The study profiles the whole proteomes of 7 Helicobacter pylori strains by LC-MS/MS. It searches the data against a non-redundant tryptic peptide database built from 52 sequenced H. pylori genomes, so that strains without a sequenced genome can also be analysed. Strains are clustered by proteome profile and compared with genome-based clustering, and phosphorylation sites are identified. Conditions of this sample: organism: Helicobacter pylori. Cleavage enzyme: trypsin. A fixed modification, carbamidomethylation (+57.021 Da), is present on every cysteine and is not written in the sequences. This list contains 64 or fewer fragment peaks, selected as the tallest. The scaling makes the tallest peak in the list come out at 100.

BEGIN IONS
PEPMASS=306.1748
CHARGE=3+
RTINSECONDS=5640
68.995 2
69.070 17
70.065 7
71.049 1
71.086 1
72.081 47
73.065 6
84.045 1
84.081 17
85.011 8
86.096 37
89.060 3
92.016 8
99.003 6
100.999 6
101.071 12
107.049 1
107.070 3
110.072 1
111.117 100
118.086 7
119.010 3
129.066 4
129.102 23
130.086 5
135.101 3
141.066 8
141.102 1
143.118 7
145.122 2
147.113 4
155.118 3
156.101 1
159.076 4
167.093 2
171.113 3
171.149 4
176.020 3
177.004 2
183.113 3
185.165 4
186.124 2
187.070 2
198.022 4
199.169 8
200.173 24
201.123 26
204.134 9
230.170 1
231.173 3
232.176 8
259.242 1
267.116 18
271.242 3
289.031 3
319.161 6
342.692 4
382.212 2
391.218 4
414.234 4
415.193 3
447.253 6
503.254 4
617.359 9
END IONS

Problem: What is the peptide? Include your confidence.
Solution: ADIGIKDGK [99%]

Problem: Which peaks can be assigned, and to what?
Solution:
  147.11 y_1
  204.13 y_2
  319.16 y_3
  447.25 y_4
  617.36 y_6
  187.07 b_2
  129.10 y_1-H2O
  130.09 y_1-NH3
  186.12 y_2-H2O
  414.23 y_8-H2O++
  159.08 a_2
  84.08 Imm-K-NH3
  86.10 Imm-L/I

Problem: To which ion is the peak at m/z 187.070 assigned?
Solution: Ion: b_2. m/z: 187.070. Corresponds to the first 2 residues (AD), charge 1+.

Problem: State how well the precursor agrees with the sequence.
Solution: The calculated m/z is 306.1748, so the error is 0.0 ppm.